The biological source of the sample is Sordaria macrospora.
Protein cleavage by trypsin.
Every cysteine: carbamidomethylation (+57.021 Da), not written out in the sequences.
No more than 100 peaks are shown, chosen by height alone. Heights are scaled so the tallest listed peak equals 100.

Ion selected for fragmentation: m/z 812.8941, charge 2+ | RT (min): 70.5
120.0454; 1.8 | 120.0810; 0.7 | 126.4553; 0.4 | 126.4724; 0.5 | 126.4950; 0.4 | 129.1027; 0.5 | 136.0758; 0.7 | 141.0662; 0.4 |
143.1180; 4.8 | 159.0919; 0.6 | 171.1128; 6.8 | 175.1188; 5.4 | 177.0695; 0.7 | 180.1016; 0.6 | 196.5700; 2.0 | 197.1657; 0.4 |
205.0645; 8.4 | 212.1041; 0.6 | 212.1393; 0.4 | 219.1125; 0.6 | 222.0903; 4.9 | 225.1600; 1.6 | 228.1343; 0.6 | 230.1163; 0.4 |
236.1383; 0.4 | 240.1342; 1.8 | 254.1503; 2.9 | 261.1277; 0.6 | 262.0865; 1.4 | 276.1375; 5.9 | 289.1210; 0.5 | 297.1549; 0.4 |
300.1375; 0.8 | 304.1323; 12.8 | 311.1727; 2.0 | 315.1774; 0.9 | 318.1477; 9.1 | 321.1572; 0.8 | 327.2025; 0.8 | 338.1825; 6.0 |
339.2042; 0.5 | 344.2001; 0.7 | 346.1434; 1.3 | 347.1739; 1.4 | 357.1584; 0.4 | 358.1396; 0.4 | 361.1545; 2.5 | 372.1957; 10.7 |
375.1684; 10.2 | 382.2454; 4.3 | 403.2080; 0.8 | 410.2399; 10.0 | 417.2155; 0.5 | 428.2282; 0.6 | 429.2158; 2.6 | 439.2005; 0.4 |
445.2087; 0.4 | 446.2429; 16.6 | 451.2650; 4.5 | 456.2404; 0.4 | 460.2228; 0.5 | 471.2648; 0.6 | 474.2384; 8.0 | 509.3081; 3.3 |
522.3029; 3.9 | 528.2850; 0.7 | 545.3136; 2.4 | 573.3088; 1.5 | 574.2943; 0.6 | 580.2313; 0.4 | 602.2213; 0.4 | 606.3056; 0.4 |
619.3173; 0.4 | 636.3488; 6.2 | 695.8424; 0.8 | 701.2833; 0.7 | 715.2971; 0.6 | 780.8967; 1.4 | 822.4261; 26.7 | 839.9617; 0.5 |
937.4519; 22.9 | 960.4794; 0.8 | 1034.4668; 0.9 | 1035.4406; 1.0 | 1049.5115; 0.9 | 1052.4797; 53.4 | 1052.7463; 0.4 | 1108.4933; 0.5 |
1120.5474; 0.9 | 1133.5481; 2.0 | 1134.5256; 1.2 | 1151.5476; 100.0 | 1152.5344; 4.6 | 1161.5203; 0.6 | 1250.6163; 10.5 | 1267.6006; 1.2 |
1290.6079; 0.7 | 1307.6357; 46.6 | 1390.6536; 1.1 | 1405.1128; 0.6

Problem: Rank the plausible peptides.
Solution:
1) GLM[Oxidation]GVVDDWNALYR | firm

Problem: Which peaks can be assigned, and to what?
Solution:
136.08 imm Y
143.12 a2
159.09 imm W
171.11 b2
175.12 y1
177.07 int. M[Oxidation]G-CO
205.06 int. M[Oxidation]G
254.15 b3-CH4SO
261.13 int. LM[Oxidation]
300.14 b3-H2O
304.13 int. M[Oxidation]GV
311.17 b4-CH4SO
318.15 b3
321.16 y2-NH3
338.18 y2
347.17 a4
357.16 b4-H2O
375.17 b4
410.24 b5-CH4SO
417.22 int. LM[Oxidation]GV
446.24 a5
451.27 y3
460.22 y7-H2O 2+
474.24 b5
509.31 b6-CH4SO
522.30 y4
545.31 a6
573.31 b6
619.32 y5-NH3
636.35 y5
780.90 precursor-CH4SO 2+
822.43 y6
937.45 y7
1034.47 y8-H2O
1052.48 y8
1134.53 y9-NH3
1151.55 y9
1250.62 y10
1290.61 y11-NH3
1307.64 y11

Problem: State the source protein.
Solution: S-adenosyl-L-methionine-dependent methyltransferase (SMACR_10536, A0A8S8ZBB9), residues 94 to 107.

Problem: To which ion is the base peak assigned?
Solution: The signal at m/z 1151.5476 is annotated y9: the last 9 residues (VDDWNALYR), charge 1+.

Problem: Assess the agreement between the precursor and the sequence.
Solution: The error is +1.3 ppm, given a calculated m/z of 812.8930.